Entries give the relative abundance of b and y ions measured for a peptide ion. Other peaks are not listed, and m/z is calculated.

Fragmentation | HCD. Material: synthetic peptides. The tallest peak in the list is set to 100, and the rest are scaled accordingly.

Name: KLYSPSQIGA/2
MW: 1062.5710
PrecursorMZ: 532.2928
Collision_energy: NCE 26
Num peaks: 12
147.076 53 y2
242.186 4 b2
260.160 18 y3
402.716 6 b7^2
487.769 3 b9^2
492.282 14 b4
572.304 12 y6
659.336 10 y7
676.366 9 b6
804.425 100 b7
917.509 45 b8
974.531 5 b9

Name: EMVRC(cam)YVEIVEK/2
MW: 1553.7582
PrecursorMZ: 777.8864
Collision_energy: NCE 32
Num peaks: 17
147.113 28 y1
261.090 5 b2
276.155 34 y2
375.224 23 y3
420.181 3 b6^2
469.715 7 b7^2
488.308 6 y4
516.260 5 b4
534.236 19 b8^2
590.778 2 b9^2
617.350 3 y5
839.354 10 b6
938.422 18 b7
1067.465 100 b8
1180.549 44 b9
1279.617 24 b10
1408.660 15 b11

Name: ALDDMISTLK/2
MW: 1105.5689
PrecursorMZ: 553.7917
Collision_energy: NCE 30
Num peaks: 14
147.113 4 y1
185.128 26 b2
260.197 3 y2
300.155 5 b3
361.245 4 y3
415.182 3 b4
448.277 17 y4
518.273 2 y9^2
546.223 2 b5
561.361 12 y5
692.401 12 y6
807.428 21 y7
922.455 100 y8
1035.539 4 y9

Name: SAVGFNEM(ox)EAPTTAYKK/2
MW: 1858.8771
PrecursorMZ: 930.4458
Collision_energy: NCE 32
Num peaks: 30
147.113 9 y1
159.076 16 b2
258.145 12 b3
275.208 20 y2
315.166 25 b4
438.271 24 y3
462.235 9 b5
509.308 20 y4
576.278 4 b6
578.289 4 y10^2
610.356 14 y5
642.811 2 y11^2
699.832 17 y12^2
705.320 10 b7
711.404 4 y6
773.366 15 y13^2
801.877 45 y14^2
808.456 100 y7
851.411 31 y15^2
852.356 2 b8
879.493 43 y8
886.930 4 y16^2
981.398 5 b9
1008.536 31 y9
1052.435 8 b10
1155.571 25 y10
1284.614 15 y11
1398.657 22 y12
1545.725 2 y13
1602.747 8 y14

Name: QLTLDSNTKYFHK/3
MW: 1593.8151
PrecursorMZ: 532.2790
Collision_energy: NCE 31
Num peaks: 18
147.113 33 y1
242.150 8 b2
284.172 11 y2
412.227 5 y6^2
431.240 6 y3
469.248 6 y7^2
512.764 46 y8^2
570.278 100 y9^2
594.303 18 y4
626.820 55 y10^2
677.344 85 y11^2
722.398 9 y5
724.862 15 b12^2
733.886 11 y12^2
823.446 7 y6
937.489 2 y7
1024.521 2 y8
1139.548 7 y9

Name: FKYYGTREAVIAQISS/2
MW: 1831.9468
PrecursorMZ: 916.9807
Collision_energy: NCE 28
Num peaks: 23
193.082 12 y2
276.171 19 b2
306.166 11 y3
434.225 7 y4
439.234 8 b3
505.262 6 y5
558.777 4 b9^2
608.311 22 b10^2
618.346 5 y6
664.854 24 b11^2
700.372 47 b12^2
764.401 100 b13^2
820.943 46 b14^2
864.459 20 b15^2
917.494 99 y9
1116.547 7 b9
1215.616 24 b10
1231.664 6 y12
1328.700 31 b11
1394.727 7 y13
1399.737 27 b12
1527.795 18 b13
1557.791 8 y14

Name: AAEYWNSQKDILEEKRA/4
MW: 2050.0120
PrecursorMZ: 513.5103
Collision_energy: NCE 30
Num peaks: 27
143.081 68 b2
187.629 2 y3^2
246.156 4 y2
252.150 8 y4^2
272.124 15 b3
316.672 5 y5^2
373.214 15 y6^2
374.251 17 y3
429.756 22 y7^2
439.577 4 y11^3
477.591 18 y12^3
487.269 4 y8^2
503.294 27 y4
539.618 48 y13^3
551.317 14 y9^2
593.972 70 y14^3
615.346 7 y10^2
632.336 64 y5
636.987 47 y15^3
658.862 46 y11^2
660.666 23 y16^3
715.884 100 y12^2
745.420 36 y6
808.923 71 y13^2
858.504 7 y7
890.455 25 y14^2
973.531 12 y8

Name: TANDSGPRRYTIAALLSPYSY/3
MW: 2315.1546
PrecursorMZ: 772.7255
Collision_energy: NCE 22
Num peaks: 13
182.081 19 y1
269.113 36 y2
529.229 26 y4
616.261 9 y5
702.355 1 b13^2
737.873 3 b14^2
794.416 7 b15^2
850.958 32 b16^2
885.981 15 y15^2
894.474 100 b17^2
1024.532 63 b19^2
1068.048 25 b20^2
1072.542 2 y19^2

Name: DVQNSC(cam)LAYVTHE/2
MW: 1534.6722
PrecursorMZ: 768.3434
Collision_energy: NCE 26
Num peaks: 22
148.060 3 y1
215.103 65 b2
285.119 43 y2
343.161 57 b3
386.167 78 y3
457.204 20 b4
485.235 90 y4
496.729 3 y8^2
544.236 26 b5
648.299 96 y5
661.296 63 y11^2
704.267 4 b6
710.830 3 y12^2
719.336 100 y6
817.351 8 b7
832.420 51 y7
888.388 11 b8
992.451 78 y8
1051.451 8 b9
1079.483 78 y9
1193.526 97 y10
1321.584 14 y11

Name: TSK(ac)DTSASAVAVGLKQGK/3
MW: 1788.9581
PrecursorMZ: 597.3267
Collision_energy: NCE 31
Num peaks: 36
147.113 5 y1
189.087 23 b2
204.134 11 y2
315.700 8 y6^2
332.193 16 y3
359.193 6 b3
365.235 18 y7^2
400.753 16 y8^2
410.688 6 b8^2
446.206 6 b9^2
450.287 15 y9^2
460.288 19 y4
474.219 10 b4
485.806 6 y10^2
495.741 8 b10^2
529.322 13 y11^2
564.840 15 y12^2
573.372 10 y5
575.267 2 b5
608.356 29 y13^2
630.393 91 y6
658.880 44 y14^2
716.394 100 y15^2
729.462 56 y7
733.336 3 b7
800.499 86 y8
801.446 56 y16^2
820.368 2 b8
844.963 10 y17^2
891.405 14 b9
899.567 34 y9
970.604 18 y10
990.474 2 b10
1057.636 23 y11
1128.674 10 y12
1316.753 2 y14

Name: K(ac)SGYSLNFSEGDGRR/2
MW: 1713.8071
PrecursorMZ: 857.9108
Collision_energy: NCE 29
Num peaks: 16
175.119 39 y1
258.145 21 b2
315.166 24 b3
388.242 100 y3
478.230 12 b4
519.242 4 y9^2
560.290 13 y5
565.262 4 b5
619.300 12 y11^2
729.342 26 y13^2
772.858 15 y14^2
792.389 4 b7
939.457 12 b8
1155.532 5 b10
1327.580 26 b12
1540.703 13 b14

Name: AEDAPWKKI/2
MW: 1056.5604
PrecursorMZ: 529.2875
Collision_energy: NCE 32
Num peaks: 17
132.102 15 y1
201.087 75 b2
260.197 30 y2
316.114 100 b3
336.216 22 y5^2
371.734 10 y6^2
387.151 11 b4
388.292 29 y3
429.248 13 y7^2
484.204 5 b5
493.769 15 y8^2
574.371 10 y4
671.424 81 y5
742.461 30 y6
857.488 54 y7
926.473 6 b8
986.531 3 y8

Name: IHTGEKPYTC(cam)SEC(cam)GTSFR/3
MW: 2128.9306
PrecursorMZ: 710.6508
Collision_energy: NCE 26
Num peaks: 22
175.119 4 y1
251.150 39 b2
352.198 7 b3
364.163 3 y6^2
409.219 3 y3
510.267 3 y4
567.289 4 y5
637.795 2 b11^2
702.317 4 b12^2
727.319 10 y6
732.798 7 y12^2
782.332 2 b13^2
796.845 4 y13^2
856.362 5 y7
861.367 2 y14^2
889.877 19 y15^2
940.401 100 y16^2
943.394 7 y8
1027.521 3 b9
1103.424 4 y9
1204.472 5 y10
1464.588 13 y12